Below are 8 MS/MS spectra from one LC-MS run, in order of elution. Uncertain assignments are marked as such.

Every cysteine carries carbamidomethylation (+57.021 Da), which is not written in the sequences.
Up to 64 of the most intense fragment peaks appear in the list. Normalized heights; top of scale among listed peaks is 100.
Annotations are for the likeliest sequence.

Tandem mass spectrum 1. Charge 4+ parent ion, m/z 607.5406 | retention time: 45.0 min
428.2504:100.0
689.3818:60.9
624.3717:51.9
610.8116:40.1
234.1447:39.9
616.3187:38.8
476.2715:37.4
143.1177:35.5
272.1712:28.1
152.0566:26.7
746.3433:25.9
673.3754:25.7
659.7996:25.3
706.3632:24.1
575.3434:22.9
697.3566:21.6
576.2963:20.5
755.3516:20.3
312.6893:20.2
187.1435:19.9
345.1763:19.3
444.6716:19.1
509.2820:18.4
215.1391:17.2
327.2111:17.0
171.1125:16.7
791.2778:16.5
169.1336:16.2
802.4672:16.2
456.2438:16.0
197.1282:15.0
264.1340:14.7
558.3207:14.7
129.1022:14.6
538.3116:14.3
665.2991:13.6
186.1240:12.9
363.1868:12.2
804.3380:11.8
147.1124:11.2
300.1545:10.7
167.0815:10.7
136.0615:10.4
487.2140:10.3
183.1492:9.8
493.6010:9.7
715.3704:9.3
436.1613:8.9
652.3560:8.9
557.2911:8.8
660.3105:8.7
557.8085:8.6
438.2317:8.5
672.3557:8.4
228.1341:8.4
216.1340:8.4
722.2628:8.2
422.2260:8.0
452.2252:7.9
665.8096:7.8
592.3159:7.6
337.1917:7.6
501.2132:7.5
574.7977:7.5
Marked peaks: 147.1124 = y1; 234.1447 = y2; 363.1868 = y3; 476.2715 = y4; 575.3434 = y5; 689.3818 = y6; 802.4672 = y7; 327.2111 = b3; 538.3116 = b5; 652.3560 = b6; 129.1022 = y1-H2O; 216.1340 = y2-H2O; 345.1763 = y3-H2O; 558.3207 = y5-NH3; 672.3557 = y6-NH3; 574.7977 = b11-H3PO4++; 665.2991 = b12-H3PO4++; 804.3380 = b14-H2O++; 428.2504 = internal TINV; 456.2438 = internal NVLE
What it could be:
- GRLPNNSS[+79.9663]RPST[+79.9663]PTINVLESK, probability 35%
- GRLPNNS[+79.9663]SRPST[+79.9663]PTINVLESK, probability 30%
- GRLPNNSSRPS[+79.9663]T[+79.9663]PTINVLESK, probability 15%
Too few site-determining ions to place the modification firmly.
Organism: Homo sapiens

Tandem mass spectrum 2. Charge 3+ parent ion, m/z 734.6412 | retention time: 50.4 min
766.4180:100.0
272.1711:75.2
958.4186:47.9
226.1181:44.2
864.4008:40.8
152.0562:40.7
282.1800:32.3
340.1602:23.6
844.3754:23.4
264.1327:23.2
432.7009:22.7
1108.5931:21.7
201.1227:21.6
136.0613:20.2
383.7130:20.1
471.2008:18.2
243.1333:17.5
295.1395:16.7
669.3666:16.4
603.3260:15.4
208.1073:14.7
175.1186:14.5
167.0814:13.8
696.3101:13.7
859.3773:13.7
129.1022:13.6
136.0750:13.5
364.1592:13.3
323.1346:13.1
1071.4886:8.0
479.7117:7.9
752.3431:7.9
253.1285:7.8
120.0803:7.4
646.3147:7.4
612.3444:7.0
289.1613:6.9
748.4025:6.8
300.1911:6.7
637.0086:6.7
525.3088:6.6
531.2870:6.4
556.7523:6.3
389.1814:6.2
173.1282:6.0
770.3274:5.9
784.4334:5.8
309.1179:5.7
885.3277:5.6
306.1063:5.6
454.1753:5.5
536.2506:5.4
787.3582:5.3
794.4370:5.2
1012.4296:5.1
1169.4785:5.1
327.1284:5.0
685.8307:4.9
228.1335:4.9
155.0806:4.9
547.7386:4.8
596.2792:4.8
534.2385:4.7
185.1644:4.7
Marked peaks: 175.1186 = y1; 272.1711 = y2; 864.4008 = y8; 432.7009 = y8++; 340.1602 = b3; 471.2008 = b4; 696.3101 = b6; 859.3773 = b7; 534.2385 = y4-H2O; 525.3088 = y5-H3PO4; 612.3444 = y6-H3PO4; 669.3666 = y7-H3PO4; 766.4180 = y8-H3PO4; 383.7130 = y8-H3PO4++; 1071.4886 = y10-H2O; 536.2506 = y10-H2O++; 323.1346 = b3-NH3; 454.1753 = b4-NH3; 155.0806 = internal PG; 226.1181 = internal PQ; 389.1814 = internal PQY; 136.0750 = Y immonium
What it could be:
- NPQMPQYSS[+79.9663]PQPGSALS[+79.9663]PR, probability 85%
- NPQMPQYS[+79.9663]SPQPGSALS[+79.9663]PR, probability 15%
Too few site-determining ions to place the modification firmly.
PTMs: phosphorylation on S9 and phosphorylation on S17 | Formula: C87H138N26O35P2S | Organism: Homo sapiens

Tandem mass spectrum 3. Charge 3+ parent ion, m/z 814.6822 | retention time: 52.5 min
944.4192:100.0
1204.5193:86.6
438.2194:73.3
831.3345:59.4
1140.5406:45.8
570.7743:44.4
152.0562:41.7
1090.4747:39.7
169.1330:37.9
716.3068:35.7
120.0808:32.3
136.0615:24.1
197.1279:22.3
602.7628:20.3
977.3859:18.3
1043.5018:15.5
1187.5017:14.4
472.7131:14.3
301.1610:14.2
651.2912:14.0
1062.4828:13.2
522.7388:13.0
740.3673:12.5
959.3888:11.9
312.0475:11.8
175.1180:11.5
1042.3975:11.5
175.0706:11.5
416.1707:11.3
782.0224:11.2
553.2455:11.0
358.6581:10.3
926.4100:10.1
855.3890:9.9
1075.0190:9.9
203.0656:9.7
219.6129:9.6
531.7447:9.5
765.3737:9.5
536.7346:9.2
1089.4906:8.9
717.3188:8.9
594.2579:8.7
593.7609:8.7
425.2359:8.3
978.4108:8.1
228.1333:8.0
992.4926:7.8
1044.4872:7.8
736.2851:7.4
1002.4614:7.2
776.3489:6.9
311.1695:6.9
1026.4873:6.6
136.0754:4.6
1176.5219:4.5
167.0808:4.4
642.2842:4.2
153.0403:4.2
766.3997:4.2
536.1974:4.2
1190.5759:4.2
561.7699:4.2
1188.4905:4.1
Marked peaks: 175.1180 = y1; 536.1974 = y4; 1042.3975 = y8; 203.0656 = b2; 736.2851 = b6; 977.3859 = b9; 1090.4747 = b10; 1204.5193 = b11; 602.7628 = b11++; 651.2912 = b12++; 301.1610 = y3-H3PO4; 438.2194 = y4-H3PO4; 219.6129 = y4-H3PO4++; 553.2455 = y5-H3PO4; 716.3068 = y6-H3PO4; 358.6581 = y6-H3PO4++; 831.3345 = y7-H3PO4; 416.1707 = y7-H3PO4++; 944.4192 = y8-H3PO4; 472.7131 = y8-H3PO4++; 1140.5406 = y10-H3PO4; 570.7743 = y10-H3PO4++; 959.3888 = b9-H2O; 536.7346 = b10-H2O++; 1187.5017 = b11-NH3; 593.7609 = b11-H2O++; 594.2579 = b11-NH3++; 642.2842 = b12-H2O++; 175.0706 = a2; 1062.4828 = a10; 1176.5219 = a11; 782.0224 = precursor-H3PO4+++; 169.1330 = internal PV-CO; 197.1279 = internal PV; 228.1333 = internal LN; 311.1695 = internal NPV; 425.2359 = internal PVLD; 120.0808 = F immonium; 136.0754 = Y immonium
What it could be:
- DSFDDRGPSLNPVLDYDHGS[+79.9663]R, probability 99%
PTMs: phosphorylation on S20 | Formula: C100H149N30O40P | Organism: Homo sapiens

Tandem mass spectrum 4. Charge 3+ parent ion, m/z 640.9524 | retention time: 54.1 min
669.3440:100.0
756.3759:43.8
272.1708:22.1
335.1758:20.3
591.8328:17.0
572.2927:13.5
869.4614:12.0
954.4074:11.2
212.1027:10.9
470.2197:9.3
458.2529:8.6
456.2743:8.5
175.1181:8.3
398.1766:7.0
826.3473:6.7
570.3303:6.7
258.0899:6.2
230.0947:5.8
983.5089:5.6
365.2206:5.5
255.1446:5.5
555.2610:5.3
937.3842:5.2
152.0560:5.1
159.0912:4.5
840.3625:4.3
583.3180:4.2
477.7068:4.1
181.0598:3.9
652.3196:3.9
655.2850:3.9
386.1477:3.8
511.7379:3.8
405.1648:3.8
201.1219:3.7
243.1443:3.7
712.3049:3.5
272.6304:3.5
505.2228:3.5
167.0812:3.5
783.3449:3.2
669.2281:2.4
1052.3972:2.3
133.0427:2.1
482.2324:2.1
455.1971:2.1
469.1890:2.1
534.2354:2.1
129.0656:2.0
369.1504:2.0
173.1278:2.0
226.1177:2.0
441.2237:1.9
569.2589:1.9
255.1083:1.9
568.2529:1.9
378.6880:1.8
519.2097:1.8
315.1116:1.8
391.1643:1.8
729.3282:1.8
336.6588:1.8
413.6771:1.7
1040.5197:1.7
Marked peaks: 175.1181 = y1; 272.1708 = y2; 458.2529 = y3; 572.2927 = y4; 669.3440 = y5; 335.1758 = y5++; 756.3759 = y6; 378.6880 = y6++; 869.4614 = y7; 983.5089 = y8; 1040.5197 = y9; 129.0656 = b2; 226.1177 = b3; 386.1477 = b4; 255.1446 = y2-NH3; 441.2237 = y3-NH3; 555.2610 = y4-NH3; 652.3196 = y5-NH3; 568.2529 = b6-H2O; 655.2850 = b7-H3PO4; 783.3449 = b8-H3PO4; 840.3625 = b9-H3PO4; 954.4074 = b10-H3PO4; 173.1278 = internal SL-CO; 201.1219 = internal SL; 212.1027 = internal PN; 230.0947 = internal PC-CO; 258.0899 = internal PC; 315.1116 = internal GPC; 133.0427 = C(cam) immonium; 159.0912 = W immonium
What it could be:
- AGPCSLS[+79.9663]QGNLSPNWPR, probability 50%
- AGPCS[+79.9663]LSQGNLSPNWPR, probability 50%
Too few site-determining ions to place the modification firmly.
Organism: Homo sapiens

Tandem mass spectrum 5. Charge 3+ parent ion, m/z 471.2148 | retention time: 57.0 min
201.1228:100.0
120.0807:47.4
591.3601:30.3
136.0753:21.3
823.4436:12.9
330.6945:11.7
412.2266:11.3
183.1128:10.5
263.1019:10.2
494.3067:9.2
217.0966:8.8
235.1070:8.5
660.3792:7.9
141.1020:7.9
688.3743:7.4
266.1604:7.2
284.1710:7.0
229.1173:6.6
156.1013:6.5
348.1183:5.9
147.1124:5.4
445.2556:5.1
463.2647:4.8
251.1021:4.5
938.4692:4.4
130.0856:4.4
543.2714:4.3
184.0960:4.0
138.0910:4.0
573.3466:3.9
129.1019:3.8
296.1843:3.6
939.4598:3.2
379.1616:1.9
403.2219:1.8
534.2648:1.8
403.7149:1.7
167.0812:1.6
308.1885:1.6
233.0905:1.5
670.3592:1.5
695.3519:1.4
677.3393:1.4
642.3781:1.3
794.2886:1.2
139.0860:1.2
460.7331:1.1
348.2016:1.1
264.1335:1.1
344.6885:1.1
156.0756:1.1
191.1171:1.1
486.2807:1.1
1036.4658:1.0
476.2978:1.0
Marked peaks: 147.1124 = y1; 284.1710 = y2; 494.3067 = y4; 591.3601 = y5; 296.1843 = y5++; 229.1173 = b2; 129.1019 = y1-H2O; 130.0856 = y1-NH3; 266.1604 = y2-H2O; 476.2978 = y4-H2O; 660.3792 = y6-H3PO4; 330.6945 = y6-H3PO4++; 823.4436 = y7-H3PO4; 412.2266 = y7-H3PO4++; 938.4692 = y8-H3PO4; 543.2714 = y9-H3PO4++; 201.1228 = a2; 235.1070 = internal FD-CO; 263.1019 = internal FD; 348.2016 = internal PLH; 445.2556 = internal PPLH; 120.0807 = F immonium; 136.0753 = Y immonium
What it could be:
- DLFDYS[+79.9663]PPLHK, probability 99%
PTMs: phosphorylation on S6 | Formula: C63H91N14O21P | Organism: Homo sapiens

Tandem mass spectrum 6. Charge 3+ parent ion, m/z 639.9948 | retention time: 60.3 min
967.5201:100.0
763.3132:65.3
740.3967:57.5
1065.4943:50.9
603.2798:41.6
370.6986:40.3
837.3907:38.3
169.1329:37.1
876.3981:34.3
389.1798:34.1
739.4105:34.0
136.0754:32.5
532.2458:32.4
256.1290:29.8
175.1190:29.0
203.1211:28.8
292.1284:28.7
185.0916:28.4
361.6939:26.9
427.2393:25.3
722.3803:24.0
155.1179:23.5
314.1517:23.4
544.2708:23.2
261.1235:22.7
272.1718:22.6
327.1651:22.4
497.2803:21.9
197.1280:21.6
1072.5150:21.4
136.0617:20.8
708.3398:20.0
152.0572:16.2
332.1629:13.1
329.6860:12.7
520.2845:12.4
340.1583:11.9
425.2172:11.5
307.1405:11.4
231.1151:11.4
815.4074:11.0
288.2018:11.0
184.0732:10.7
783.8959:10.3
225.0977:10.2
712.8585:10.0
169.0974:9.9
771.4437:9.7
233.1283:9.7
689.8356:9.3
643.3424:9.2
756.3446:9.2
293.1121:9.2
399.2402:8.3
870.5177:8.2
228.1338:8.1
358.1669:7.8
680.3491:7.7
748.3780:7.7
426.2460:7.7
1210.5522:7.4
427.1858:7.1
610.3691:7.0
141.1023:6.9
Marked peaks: 358.1669 = y3; 544.2708 = y5; 643.3424 = y6; 740.3967 = y7; 370.6986 = y7++; 427.2393 = y8++; 708.3398 = b6; 837.3907 = b7; 1065.4943 = b9; 340.1583 = y3-H2O; 427.1858 = y4-H2O; 722.3803 = y7-H2O; 361.6939 = y7-H2O++; 426.2460 = b4-H3PO4; 497.2803 = b5-H3PO4; 610.3691 = b6-H3PO4; 739.4105 = b7-H3PO4; 967.5201 = b9-H3PO4; 680.3491 = a6; 520.2845 = internal PVVSH
What it could be:
- SRLS[+79.9663]AIEIDIPVVSHTT, probability 70%
- S[+79.9663]RLSAIEIDIPVVSHTT, probability 30%
Too few site-determining ions to place the modification firmly.
Organism: Homo sapiens

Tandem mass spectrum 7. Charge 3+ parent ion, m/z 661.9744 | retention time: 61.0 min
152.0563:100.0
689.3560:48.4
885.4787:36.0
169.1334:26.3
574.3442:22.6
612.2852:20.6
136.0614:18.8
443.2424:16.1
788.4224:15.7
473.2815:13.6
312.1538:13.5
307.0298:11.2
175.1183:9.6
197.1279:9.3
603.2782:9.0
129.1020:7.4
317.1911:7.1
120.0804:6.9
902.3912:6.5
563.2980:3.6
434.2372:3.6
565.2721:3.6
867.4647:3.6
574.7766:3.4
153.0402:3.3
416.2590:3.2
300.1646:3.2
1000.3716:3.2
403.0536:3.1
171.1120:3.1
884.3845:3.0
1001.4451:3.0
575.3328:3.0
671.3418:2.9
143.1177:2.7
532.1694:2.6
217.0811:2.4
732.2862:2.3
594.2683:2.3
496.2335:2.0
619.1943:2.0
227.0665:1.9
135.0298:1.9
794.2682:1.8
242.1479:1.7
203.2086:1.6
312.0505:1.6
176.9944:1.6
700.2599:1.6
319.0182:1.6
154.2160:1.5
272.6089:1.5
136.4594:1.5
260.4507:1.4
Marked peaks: 175.1183 = y1; 317.1911 = y3; 416.2590 = y4; 473.2815 = y5; 689.3560 = y7; 788.4224 = y8; 885.4787 = y9; 443.2424 = y9++; 171.1120 = b2; 1000.3716 = b9; 300.1646 = y3-NH3; 671.3418 = y7-H2O; 867.4647 = y9-H2O; 434.2372 = y9-H2O++; 902.3912 = b9-H3PO4; 143.1177 = a2; 242.1479 = internal VAA; 312.1538 = internal DVP
What it could be:
- GLLS[+79.9663]DSMTDVPVDTGVAAR, probability 45%
- GLLSDS[+79.9663]MTDVPVDTGVAAR, probability 40%
- GLLSDSMT[+79.9663]DVPVDTGVAAR, probability 15%
Too few site-determining ions to place the modification firmly.
Organism: Homo sapiens

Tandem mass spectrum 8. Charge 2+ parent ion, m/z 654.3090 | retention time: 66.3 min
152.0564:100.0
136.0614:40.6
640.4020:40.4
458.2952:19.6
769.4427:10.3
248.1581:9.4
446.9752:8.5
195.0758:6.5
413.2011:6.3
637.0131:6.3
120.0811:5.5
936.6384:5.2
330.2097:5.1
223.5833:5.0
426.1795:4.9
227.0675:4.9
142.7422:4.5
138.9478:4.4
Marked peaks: 248.1581 = y2; 458.2952 = y4; 640.4020 = y6-H3PO4; 769.4427 = y7-H3PO4; 195.0758 = b2-H2O
What it could be:
- [-17.0265]-QTDLELS[+79.9663]PLTK, probability 90%
PTMs: cyclisation to pyroglutamate on the N-terminus and phosphorylation on S7 | Formula: C54H91N12O23P | Organism: Homo sapiens

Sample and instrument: Sample organism: Homo sapiens. Conditions of this sample: material: cancer cell line. Proteins were subjected to digestion with trypsin. Spectra were acquired by HCD fragmentation; the instrument was Q Exactive Plus.